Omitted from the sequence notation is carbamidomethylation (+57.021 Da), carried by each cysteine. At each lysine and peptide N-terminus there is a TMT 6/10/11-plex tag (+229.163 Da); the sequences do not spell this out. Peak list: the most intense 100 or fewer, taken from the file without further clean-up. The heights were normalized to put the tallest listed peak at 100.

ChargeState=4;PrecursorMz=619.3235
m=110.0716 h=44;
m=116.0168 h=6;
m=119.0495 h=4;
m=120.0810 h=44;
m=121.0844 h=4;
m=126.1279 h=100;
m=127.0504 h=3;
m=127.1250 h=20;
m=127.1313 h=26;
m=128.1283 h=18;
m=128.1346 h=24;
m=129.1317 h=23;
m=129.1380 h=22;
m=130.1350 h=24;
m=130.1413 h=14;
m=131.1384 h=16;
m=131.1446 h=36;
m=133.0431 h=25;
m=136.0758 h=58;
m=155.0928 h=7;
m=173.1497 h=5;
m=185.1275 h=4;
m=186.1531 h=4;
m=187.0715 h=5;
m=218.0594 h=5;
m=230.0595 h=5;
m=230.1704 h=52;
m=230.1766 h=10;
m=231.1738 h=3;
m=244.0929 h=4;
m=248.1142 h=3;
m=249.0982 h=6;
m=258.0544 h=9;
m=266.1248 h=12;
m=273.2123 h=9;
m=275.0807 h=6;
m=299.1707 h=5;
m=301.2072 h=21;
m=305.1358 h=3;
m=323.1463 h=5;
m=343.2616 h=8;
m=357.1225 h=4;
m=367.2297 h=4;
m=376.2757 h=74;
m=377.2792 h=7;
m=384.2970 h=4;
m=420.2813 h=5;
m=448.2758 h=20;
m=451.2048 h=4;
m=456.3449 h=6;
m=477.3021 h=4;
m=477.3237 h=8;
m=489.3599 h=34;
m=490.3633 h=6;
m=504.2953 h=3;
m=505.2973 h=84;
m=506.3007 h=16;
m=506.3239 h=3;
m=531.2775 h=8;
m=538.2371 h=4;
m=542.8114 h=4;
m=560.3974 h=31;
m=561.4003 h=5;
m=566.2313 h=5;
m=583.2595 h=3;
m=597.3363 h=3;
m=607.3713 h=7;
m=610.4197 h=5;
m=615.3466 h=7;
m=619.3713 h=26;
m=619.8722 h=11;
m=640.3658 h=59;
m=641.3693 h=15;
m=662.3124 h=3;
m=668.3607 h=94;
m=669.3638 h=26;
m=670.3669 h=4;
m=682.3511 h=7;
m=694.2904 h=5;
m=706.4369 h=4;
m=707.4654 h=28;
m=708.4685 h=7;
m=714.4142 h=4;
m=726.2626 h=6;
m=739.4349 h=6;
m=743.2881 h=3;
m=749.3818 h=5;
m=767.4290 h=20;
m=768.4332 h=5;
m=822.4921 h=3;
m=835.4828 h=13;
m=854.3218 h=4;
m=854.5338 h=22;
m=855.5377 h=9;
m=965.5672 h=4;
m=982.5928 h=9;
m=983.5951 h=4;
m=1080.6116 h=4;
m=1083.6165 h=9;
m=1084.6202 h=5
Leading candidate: AFGYVCGGEGQHQFFAIK
Probability correct: 99%
Alternatives: none found
PTMs: only the fixed ones
Calculated mass: 2473.2618 Da
Precursor error: +1.2 ppm
Matched intensity: 82%
Backbone bonds with an ion: 11 of 17
Protein: Disabled homolog 2 (DAB2, P98082)
Protein's organism: Homo sapiens
Precursor neutral mass: 2473.265 Da
Peaks accounted for:
mz,ion
110.0716,immonium H
120.0810,immonium F
121.0844,immonium F iso1
126.1279,reporter ion
127.1250,reporter ion
127.1313,reporter ion
128.1283,reporter ion
128.1346,reporter ion
129.1317,reporter ion
129.1380,reporter ion
130.1350,reporter ion
130.1413,reporter ion
131.1384,reporter ion
131.1446,reporter ion
133.0431,immonium C(cam)
136.0758,immonium Y
185.1275,internal-AI
187.0715,internal-GE
218.0594,internal-CG
230.1704,tag ion
231.1738,tag ion iso1
244.0929,internal-GGE
266.1248,internal-QH
273.2123,a1
275.0807,internal-CGG
301.2072,b1
323.1463,internal-GQH
376.2757,y1
377.2792,y1 iso1
420.2813,a2
448.2758,b2
451.2048,internal-GQHQ
477.3021,a3
489.3599,y2
490.3633,y2 iso1
505.2973,b3
506.3007,b3 iso1
560.3974,y3
561.4003,y3 iso1
640.3658,a4
641.3693,a4 iso1
668.3607,b4
669.3638,b4 iso1
670.3669,b4 iso2
707.4654,y4
708.4685,y4 iso1
739.4349,a5
767.4290,b5
768.4332,b5 iso1
854.5338,y5
855.5377,y5 iso1
965.5672,y6-NH3
982.5928,y6
983.5951,y6 iso1

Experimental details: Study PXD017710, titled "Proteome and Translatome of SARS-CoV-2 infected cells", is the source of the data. The sample derives from Homo sapiens. Sample details: run type: fraction series; material: cells; fraction: 7. Cleavage enzyme: trypsin. Which instrument and fragmentation? Q Exactive HF and HCD.